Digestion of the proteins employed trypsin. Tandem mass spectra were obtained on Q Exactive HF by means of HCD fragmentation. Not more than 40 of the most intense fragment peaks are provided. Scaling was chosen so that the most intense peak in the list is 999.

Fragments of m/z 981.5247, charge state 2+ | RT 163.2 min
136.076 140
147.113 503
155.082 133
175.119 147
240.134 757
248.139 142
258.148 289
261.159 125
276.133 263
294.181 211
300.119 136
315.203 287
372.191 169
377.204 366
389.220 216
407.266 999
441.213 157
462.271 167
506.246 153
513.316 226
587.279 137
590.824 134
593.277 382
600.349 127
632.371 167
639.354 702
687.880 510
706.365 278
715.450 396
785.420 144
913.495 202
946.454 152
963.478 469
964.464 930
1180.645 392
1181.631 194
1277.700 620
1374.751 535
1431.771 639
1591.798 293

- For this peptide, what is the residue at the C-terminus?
  That is arginine (R).

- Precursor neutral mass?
  From (m/z − 1.00728) × 2 we get 1961.035 Da.

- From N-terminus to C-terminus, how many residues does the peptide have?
  Residues: 20.

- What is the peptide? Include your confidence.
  {"GTVLC[Carbamidomethyl]GPPPAVQNASPIGAR": "confident"}

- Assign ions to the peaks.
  {"internal-GP": 155.082, "y1": 175.119, "b3-18": 240.134, "b3": 258.148, "internal-PPPAV": 462.271, "y5": 513.316, "y12^2": 590.824, "y6": 600.349, "y13^2": 639.354, "y14^2": 687.880, "y8": 785.420, "y9": 913.495, "y12": 1180.645, "y13": 1277.700, "y14": 1374.751, "y15": 1431.771, "y16": 1591.798}

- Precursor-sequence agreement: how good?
  Calculation gives m/z 981.5149, hence an error of +10.0 ppm.